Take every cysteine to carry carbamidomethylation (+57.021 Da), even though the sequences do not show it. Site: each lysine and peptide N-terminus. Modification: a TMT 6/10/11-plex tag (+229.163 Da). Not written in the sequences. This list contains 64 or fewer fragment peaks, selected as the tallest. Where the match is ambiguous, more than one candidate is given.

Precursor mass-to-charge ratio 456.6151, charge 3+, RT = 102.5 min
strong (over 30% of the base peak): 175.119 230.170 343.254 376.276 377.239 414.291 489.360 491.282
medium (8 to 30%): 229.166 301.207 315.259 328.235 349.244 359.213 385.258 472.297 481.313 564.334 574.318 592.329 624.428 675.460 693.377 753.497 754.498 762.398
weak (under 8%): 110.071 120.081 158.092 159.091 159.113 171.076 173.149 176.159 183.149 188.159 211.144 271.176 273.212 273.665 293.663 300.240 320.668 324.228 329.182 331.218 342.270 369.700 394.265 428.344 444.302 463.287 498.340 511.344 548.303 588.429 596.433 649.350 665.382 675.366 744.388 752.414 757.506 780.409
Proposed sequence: FNTTSVIK
Posterior probability: 0.99
Chemical formula: C57[13C]8H108N12[15N]2O17; Calculated monoisotopic mass: 1366.8226 Da; Intensity explained: 49%; Cleavages seen: 7 of 7; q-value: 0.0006; Observed mass: 1366.823 Da; Order not shown by the fragments: none
Peak annotations:
  230.17 cleaved tag
  376.28 y1
  489.36 y2
  491.28 b2
  377.24 b1
  592.33 b3
  762.40 b5-H2O
  564.33 a3
  349.24 a1
  574.32 b3-H2O
  675.46 y4
  693.38 b4
  780.41 b5
  120.08 Imm-F
  675.37 b4-H2O
  463.29 a2
  588.43 y3
  752.41 a5
  665.38 a4

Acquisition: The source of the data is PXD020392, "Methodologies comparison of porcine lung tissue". The material is from Sus scrofa domesticus. Sample conditions: material: lung tissue; tmt mix: control and hydrogen sulfide inhalation lung samples; fraction: fraction 4. The peptides result from digestion with trypsin. Spectra were recorded on Orbitrap Fusion Lumos using HCD fragmentation.